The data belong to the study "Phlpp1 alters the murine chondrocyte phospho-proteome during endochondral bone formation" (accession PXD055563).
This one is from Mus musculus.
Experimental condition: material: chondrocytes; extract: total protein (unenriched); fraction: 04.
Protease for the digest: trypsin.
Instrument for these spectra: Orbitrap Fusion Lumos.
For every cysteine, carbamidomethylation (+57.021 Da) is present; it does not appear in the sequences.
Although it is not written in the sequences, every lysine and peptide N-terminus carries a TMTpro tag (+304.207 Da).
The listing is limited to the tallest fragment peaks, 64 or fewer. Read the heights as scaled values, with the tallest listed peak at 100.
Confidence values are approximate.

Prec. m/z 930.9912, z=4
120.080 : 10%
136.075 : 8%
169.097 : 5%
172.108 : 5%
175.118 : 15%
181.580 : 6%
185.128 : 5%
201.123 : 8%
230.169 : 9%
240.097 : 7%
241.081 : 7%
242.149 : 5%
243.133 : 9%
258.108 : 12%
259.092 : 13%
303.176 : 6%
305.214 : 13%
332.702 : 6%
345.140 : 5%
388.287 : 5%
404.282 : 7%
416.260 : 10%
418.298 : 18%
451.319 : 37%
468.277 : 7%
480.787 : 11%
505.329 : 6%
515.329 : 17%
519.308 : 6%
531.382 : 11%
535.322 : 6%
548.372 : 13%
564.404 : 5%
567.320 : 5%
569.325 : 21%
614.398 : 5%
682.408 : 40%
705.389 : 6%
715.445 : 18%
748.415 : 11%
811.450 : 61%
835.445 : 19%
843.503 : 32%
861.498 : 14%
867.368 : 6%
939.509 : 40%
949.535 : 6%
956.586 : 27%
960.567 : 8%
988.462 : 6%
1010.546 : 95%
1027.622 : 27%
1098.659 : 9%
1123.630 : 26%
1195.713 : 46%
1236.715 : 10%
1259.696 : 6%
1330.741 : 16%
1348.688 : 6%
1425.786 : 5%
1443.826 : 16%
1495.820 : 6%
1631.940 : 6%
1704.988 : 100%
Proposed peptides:
1) YTLEQALLSASQEIEMNADNPAAIQTVVLQR | 99%
Mods: only the fixed ones
Monoisotopic mass: 3719.9365 Da
Bonds covered: 20 of 30
From protein: Pleckstrin homology domain containing, family A member 5 (Plekha5, E9Q6H8)
Assignments:
1010.546 → b_6+
811.450 → b_4+
1195.713 → y_11+
682.408 → b_3+
939.509 → b_5+
843.503 → y_7+
1027.622 → y_9+
956.586 → y_8+
1123.630 → b_7+
569.325 → b_2+
715.445 → y_6+
515.329 → y_4+
175.118 → y_1+
305.214 → intact tag
258.108 → int EQ
748.415 → y_14++
1236.715 → b_8+
416.260 → y_3+
1098.659 → y_10+
243.133 → int LE
201.123 → int LS
136.075 → Y immonium
240.097 → int EQ-H2O
468.277 → b_1+
303.176 → y_2+
1495.820 → y_14+
345.140 → int SQE
614.398 → y_5+
185.128 → int AL
169.097 → int PA
242.149 → int IQ